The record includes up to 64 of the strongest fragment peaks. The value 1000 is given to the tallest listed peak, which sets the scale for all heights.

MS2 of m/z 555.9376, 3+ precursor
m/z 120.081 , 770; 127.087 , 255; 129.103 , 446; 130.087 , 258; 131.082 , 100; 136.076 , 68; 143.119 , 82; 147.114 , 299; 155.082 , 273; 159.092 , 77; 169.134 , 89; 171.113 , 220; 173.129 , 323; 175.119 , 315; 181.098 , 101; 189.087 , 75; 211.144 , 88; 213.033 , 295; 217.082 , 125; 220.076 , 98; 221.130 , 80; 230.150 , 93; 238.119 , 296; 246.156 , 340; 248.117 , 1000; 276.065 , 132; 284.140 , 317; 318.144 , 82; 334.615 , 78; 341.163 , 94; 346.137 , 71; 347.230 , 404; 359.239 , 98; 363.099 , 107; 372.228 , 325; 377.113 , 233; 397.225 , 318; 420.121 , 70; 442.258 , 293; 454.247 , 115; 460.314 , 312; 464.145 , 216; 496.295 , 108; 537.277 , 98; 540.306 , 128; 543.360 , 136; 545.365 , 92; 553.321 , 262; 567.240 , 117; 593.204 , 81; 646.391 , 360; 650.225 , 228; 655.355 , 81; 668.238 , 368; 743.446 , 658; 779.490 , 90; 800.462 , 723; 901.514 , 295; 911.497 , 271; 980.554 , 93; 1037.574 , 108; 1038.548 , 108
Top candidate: SC[+57.0215]DTFGPTGPWLVTK
How sure: firm, 99%
Could also be: none found
Mods: carbamidomethylation on C2
Molecular formula: C75H112N18O23S
Precursor mass error: +2.5 ppm
Matched intensity: 63%
Bond coverage: 10 of 14
Protein match: Fumarylacetoacetate hydrolase family protein (BruAb1_0239, Q57FD8)
Position in protein: 174-188
Taxon: Brucella abortus
Fragment assignments: {"120.081": "immonium F", "127.087": "internal GP-CO", "129.103": "y1-H2O", "130.087": "y1-NH3", "147.114": "y1", "155.082": "internal GP", "159.092": "immonium W", "189.087": "internal DT-CO", "217.082": "internal DT", "220.076": "a2", "230.150": "y2-H2O", "276.065": "internal C[+57.0215]D", "284.140": "internal PW", "341.163": "internal GPW", "347.230": "y3", "363.099": "b3", "372.228": "y6++", "377.113": "internal C[+57.0215]DT", "397.225": "internal PWL", "442.258": "y8-H2O++", "454.247": "internal GPWL", "460.314": "y4", "464.145": "b4", "496.295": "internal PWLV", "593.204": "b5-H2O", "646.391": "y5", "650.225": "b6-H2O", "668.238": "b6", "743.446": "y6", "800.462": "y7", "901.514": "y8", "980.554": "y9-H2O", "1037.574": "y10-H2O"}

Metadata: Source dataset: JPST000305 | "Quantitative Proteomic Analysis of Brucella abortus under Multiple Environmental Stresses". Sample origin: Brucella abortus. Protein digestion was performed with trypsin. Acquired on Q Exactive.